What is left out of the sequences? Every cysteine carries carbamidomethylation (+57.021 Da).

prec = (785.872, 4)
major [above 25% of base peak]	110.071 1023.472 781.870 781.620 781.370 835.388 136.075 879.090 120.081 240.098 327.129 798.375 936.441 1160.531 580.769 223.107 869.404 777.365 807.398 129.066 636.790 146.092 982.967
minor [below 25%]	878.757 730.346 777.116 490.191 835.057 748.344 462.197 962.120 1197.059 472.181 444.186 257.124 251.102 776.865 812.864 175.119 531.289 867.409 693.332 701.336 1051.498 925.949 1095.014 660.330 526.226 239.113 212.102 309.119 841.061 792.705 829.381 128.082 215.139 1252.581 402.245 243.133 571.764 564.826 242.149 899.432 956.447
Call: QQSYLQGFSHNILETSFHSEFEEINR (very strong, 99%)
Mods: none; Formula: C139H202N38O46; Theoretical neutral mass: 3139.4635 Da; Bond coverage: 19 of 25; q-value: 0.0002; Precursor neutral mass: 3139.459 Da; Cleavage: one end was not made by the enzyme
Ions assigned: y1 175.12; y3 402.25; y4 531.29; y5 660.33; y6 807.40; y7 936.44; y8 1023.47; y9 1160.53; y9²⁺ 580.77; y12²⁺ 748.34; y13²⁺ 812.86; y14²⁺ 869.40; y15²⁺ 925.95; y16²⁺ 982.97; y17²⁺ 1051.50; y17³⁺ 701.34; y18²⁺ 1095.01; y18³⁺ 730.35; y20²⁺ 1197.06; y20³⁺ 798.38; y21³⁺ 841.06; y22³⁺ 878.76; y24³⁺ 962.12; b2 257.12; y9-H2O²⁺ 571.76; y21-NH3²⁺ 1252.58; b2-H2O 239.11; b2-NH3 240.10; b3-NH3 327.13; b4-NH3 490.19; b11-H2O²⁺ 636.79; b12-H2O²⁺ 693.33; precursor-H2O⁴⁺ 781.37; precursor-NH3⁴⁺ 781.62; internal LE-CO 215.14; internal SY-CO 223.11; internal LQ 242.15; internal LE 243.13; internal SY 251.10; Imm-H 110.07; Imm-F 120.08; Imm-Y 136.08; precursor-NH3⁴⁺ M+1 781.87; y22³⁺ M+1 879.09

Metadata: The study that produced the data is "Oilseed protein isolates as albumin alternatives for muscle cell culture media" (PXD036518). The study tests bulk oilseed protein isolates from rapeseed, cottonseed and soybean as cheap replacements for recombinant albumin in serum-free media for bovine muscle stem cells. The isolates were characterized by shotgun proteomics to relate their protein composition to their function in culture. The protease here was trypsin. Run on Orbitrap Exploris 480, fragmented with HCD.